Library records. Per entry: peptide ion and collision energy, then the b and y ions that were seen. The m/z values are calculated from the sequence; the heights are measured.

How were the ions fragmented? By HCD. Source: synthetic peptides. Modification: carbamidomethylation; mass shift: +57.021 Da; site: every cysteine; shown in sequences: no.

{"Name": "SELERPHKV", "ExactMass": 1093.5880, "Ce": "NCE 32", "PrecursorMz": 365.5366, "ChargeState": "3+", "ions": [
  {"m_z": 118.086, "rel": 11, "label": "y(1)"},
  {"m_z": 217.082, "rel": 81, "label": "b(2)"},
  {"m_z": 246.181, "rel": 93, "label": "y(2)"},
  {"m_z": 318.701, "rel": 16, "label": "y(5)++"},
  {"m_z": 383.222, "rel": 25, "label": "y(6)++"},
  {"m_z": 439.764, "rel": 100, "label": "y(7)++"},
  {"m_z": 480.293, "rel": 27, "label": "y(4)"},
  {"m_z": 504.285, "rel": 17, "label": "y(8)++"},
  {"m_z": 615.310, "rel": 5, "label": "b(5)"},
  {"m_z": 636.394, "rel": 26, "label": "y(5)"},
  {"m_z": 765.437, "rel": 55, "label": "y(6)"},
  {"m_z": 849.421, "rel": 4, "label": "b(7)"},
  {"m_z": 878.521, "rel": 6, "label": "y(7)"}
]}

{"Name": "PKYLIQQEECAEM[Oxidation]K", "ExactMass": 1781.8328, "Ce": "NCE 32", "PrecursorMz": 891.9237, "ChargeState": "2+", "ions": [
  {"m_z": 147.113, "rel": 6, "label": "y(1)"},
  {"m_z": 226.155, "rel": 100, "label": "b(2)"},
  {"m_z": 294.148, "rel": 43, "label": "y(2)"},
  {"m_z": 389.218, "rel": 88, "label": "b(3)"},
  {"m_z": 423.191, "rel": 6, "label": "y(3)"},
  {"m_z": 494.228, "rel": 12, "label": "y(4)"},
  {"m_z": 502.302, "rel": 57, "label": "b(4)"},
  {"m_z": 615.386, "rel": 50, "label": "b(5)"},
  {"m_z": 654.259, "rel": 21, "label": "y(5)"},
  {"m_z": 743.445, "rel": 18, "label": "b(6)"},
  {"m_z": 783.301, "rel": 16, "label": "y(6)"},
  {"m_z": 843.397, "rel": 14, "label": "y(13)++"},
  {"m_z": 871.504, "rel": 14, "label": "b(7)"},
  {"m_z": 912.344, "rel": 28, "label": "y(7)"},
  {"m_z": 1000.546, "rel": 4, "label": "b(8)"},
  {"m_z": 1040.402, "rel": 24, "label": "y(8)"},
  {"m_z": 1129.589, "rel": 7, "label": "b(9)"},
  {"m_z": 1168.461, "rel": 46, "label": "y(9)"},
  {"m_z": 1281.545, "rel": 41, "label": "y(10)"},
  {"m_z": 1394.629, "rel": 17, "label": "y(11)"},
  {"m_z": 1489.699, "rel": 18, "label": "b(12)"},
  {"m_z": 1557.692, "rel": 25, "label": "y(12)"}
]}

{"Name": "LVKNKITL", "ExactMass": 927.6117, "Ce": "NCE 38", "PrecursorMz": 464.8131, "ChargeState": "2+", "ions": [
  {"m_z": 132.102, "rel": 44, "label": "y(1)"},
  {"m_z": 213.160, "rel": 32, "label": "b(2)"},
  {"m_z": 233.150, "rel": 100, "label": "y(2)"},
  {"m_z": 292.200, "rel": 2, "label": "b(5)++"},
  {"m_z": 341.255, "rel": 5, "label": "b(3)"},
  {"m_z": 346.234, "rel": 3, "label": "y(3)"},
  {"m_z": 348.742, "rel": 3, "label": "b(6)++"},
  {"m_z": 358.737, "rel": 33, "label": "y(6)++"},
  {"m_z": 399.266, "rel": 5, "label": "b(7)++"},
  {"m_z": 408.271, "rel": 21, "label": "y(7)++"},
  {"m_z": 455.298, "rel": 23, "label": "b(4)"},
  {"m_z": 474.329, "rel": 29, "label": "y(4)"},
  {"m_z": 583.393, "rel": 34, "label": "b(5)"},
  {"m_z": 588.372, "rel": 30, "label": "y(5)"},
  {"m_z": 696.477, "rel": 9, "label": "b(6)"},
  {"m_z": 716.466, "rel": 66, "label": "y(6)"},
  {"m_z": 797.524, "rel": 5, "label": "b(7)"},
  {"m_z": 815.535, "rel": 10, "label": "y(7)"}
]}

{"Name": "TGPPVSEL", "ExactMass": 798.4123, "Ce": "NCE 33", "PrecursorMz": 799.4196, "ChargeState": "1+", "ions": [
  {"m_z": 159.076, "rel": 2, "label": "b(2)"},
  {"m_z": 256.129, "rel": 13, "label": "b(3)"},
  {"m_z": 348.177, "rel": 3, "label": "y(3)"},
  {"m_z": 353.182, "rel": 14, "label": "b(4)"},
  {"m_z": 452.250, "rel": 18, "label": "b(5)"},
  {"m_z": 539.282, "rel": 3, "label": "b(6)"},
  {"m_z": 544.298, "rel": 11, "label": "y(5)"},
  {"m_z": 641.350, "rel": 100, "label": "y(6)"},
  {"m_z": 668.325, "rel": 6, "label": "b(7)"},
  {"m_z": 698.372, "rel": 2, "label": "y(7)"}
]}

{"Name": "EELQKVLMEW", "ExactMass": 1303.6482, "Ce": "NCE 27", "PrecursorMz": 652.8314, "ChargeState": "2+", "ions": [
  {"m_z": 205.097, "rel": 100, "label": "y(1)"},
  {"m_z": 259.092, "rel": 33, "label": "b(2)"},
  {"m_z": 334.140, "rel": 26, "label": "y(2)"},
  {"m_z": 372.177, "rel": 7, "label": "b(3)"},
  {"m_z": 465.180, "rel": 15, "label": "y(3)"},
  {"m_z": 500.235, "rel": 7, "label": "b(4)"},
  {"m_z": 523.789, "rel": 6, "label": "y(8)++"},
  {"m_z": 550.786, "rel": 4, "label": "b(9)++"},
  {"m_z": 578.264, "rel": 4, "label": "y(4)"},
  {"m_z": 628.330, "rel": 5, "label": "b(5)"},
  {"m_z": 677.333, "rel": 4, "label": "y(5)"},
  {"m_z": 727.398, "rel": 18, "label": "b(6)"},
  {"m_z": 805.428, "rel": 30, "label": "y(6)"},
  {"m_z": 840.483, "rel": 26, "label": "b(7)"},
  {"m_z": 933.486, "rel": 22, "label": "y(7)"},
  {"m_z": 971.523, "rel": 24, "label": "b(8)"},
  {"m_z": 1046.570, "rel": 24, "label": "y(8)"},
  {"m_z": 1100.566, "rel": 38, "label": "b(9)"}
]}